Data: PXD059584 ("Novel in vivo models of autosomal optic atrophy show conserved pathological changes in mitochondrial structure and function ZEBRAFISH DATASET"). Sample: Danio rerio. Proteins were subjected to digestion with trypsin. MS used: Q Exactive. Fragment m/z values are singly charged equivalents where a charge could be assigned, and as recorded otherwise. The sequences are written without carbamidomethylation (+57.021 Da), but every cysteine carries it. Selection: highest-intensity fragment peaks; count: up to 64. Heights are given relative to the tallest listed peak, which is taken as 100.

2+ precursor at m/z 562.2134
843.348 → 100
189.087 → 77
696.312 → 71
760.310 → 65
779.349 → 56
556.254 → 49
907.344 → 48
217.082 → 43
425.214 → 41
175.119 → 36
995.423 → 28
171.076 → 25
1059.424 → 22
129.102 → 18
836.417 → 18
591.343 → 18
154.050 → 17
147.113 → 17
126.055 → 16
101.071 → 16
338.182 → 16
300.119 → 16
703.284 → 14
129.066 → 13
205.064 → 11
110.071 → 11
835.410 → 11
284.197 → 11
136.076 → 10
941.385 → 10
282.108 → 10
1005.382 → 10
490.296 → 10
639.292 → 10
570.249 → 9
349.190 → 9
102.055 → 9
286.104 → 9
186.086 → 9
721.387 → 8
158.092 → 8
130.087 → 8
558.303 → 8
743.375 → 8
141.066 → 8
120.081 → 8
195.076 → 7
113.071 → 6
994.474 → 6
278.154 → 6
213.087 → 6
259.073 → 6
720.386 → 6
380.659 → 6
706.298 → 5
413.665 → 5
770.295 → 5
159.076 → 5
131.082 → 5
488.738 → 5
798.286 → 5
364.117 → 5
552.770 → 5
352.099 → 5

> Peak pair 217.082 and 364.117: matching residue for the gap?
Subtraction gives 147.035, which matches the residue mass of methionine (M) with oxidation (147.035).

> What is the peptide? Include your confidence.
SEM(+15.99)GM(+15.99)MSYR
Confidence in the match: 0.98

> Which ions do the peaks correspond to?
m/z 175.119: y1
m/z 338.182: y2
m/z 425.214: y3
m/z 556.254: y4
m/z 703.284: y5
m/z 760.310: y6
m/z 380.659: y6^2
m/z 907.344: y7
m/z 217.082: b2
m/z 364.117: b3
m/z 158.092: y1-17
m/z 639.292: y5-64
m/z 696.312: y6-64
m/z 843.348: y7-64
m/z 300.119: b3-64
m/z 189.087: a2
m/z 352.099: internal M(+15.99)GM(+15.99)
m/z 102.055: immonium E
m/z 136.076: immonium Y

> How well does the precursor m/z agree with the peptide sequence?
Referenced to the computed m/z of 562.2145, the error is -1.9 ppm.